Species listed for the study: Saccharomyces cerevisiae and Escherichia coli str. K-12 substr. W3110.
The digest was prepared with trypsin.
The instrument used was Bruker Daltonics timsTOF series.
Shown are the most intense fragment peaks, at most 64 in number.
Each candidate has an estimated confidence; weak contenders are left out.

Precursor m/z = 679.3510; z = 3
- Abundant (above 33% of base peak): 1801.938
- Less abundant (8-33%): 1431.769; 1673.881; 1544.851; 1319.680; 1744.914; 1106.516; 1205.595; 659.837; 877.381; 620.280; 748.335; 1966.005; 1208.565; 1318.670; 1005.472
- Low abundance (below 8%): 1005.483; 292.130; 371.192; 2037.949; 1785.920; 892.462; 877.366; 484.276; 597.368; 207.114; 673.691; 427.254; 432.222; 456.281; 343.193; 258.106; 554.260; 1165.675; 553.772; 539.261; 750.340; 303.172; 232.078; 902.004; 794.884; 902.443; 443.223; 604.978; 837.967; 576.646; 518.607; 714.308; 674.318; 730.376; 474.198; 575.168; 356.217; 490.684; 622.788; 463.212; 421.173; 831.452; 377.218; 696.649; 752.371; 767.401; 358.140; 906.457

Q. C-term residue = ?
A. Residue: arginine (R).

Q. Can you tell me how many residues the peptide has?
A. The peptide has 19 residues.

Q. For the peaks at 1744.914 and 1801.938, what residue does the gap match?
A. A difference of 57.024 is observed; it matches glycine (G), residue mass 57.021.

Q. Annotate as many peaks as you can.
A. 303.172 (y3), 432.222 (y4), 620.280 (y6), 748.335 (y7), 877.381 (y8), 1005.483 (y9), 1106.516 (y10), 553.772 (y10^2+), 1205.595 (y11), 1318.670 (y12), 659.837 (y12^2+), 1431.769 (y13), 1544.851 (y14), 1673.881 (y15), 1744.914 (y16), 1801.938 (y17), 292.130 (b3), 831.452 (b8), 892.462 (y17-H2O^2+), 474.198 (b5-H2O), 207.114 (a2), 673.691 (prec-NH3^3+), 258.106 (internal-EQ), 356.217 (internal-ELI), 371.192 (internal-GAEL), 421.173 (internal-YGAE), 427.254 (internal-AELI), 443.223 (internal-KEQG)

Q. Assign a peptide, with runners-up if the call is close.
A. AYGAELILVTKEQGMEGAR [high]

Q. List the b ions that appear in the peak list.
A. b3 and b8.

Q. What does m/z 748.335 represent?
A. Peak m/z 748.335 -> y7: the last 7 residues (QGMEGAR), charge 1+.